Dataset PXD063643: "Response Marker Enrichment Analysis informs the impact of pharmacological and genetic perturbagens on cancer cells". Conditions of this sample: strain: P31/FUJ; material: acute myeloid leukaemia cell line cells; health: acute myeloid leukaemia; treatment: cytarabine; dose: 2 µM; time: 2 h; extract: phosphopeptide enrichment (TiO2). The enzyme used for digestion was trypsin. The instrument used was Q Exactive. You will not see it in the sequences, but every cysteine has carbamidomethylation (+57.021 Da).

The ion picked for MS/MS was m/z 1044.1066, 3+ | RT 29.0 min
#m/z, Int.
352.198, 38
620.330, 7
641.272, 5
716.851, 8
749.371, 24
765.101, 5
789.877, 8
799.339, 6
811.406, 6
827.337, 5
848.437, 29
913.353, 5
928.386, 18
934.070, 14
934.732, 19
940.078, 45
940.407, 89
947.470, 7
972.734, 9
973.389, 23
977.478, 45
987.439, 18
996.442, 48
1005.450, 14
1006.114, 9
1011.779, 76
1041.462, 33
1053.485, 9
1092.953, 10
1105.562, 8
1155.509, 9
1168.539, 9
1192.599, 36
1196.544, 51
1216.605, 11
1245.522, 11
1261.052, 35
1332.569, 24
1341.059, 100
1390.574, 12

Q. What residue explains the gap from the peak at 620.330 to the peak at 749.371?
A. The interval measures 129.041 and matches glutamate (E), residue mass 129.043.

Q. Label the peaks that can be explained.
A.
- 352.198: b3
- 620.330: y6
- 641.272: b5
- 716.851: y13-17^2
- 749.371: y7
- 789.877: y14^2
- 799.339: b7
- 848.437: y8
- 928.386: b8
- 972.734: y25^3
- 977.478: y9
- 996.442: y18-98^2
- 1041.462: b9
- 1092.953: b19-98^2
- 1105.562: y10
- 1155.509: b10
- 1192.599: y11
- 1196.544: y22-98^2
- 1245.522: y22^2
- 1261.052: y23-98^2
- 1341.059: y24-98^2

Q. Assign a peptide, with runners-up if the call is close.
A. TLHCEGTEINS(ph)DDEQESKEVEETATAK (confident)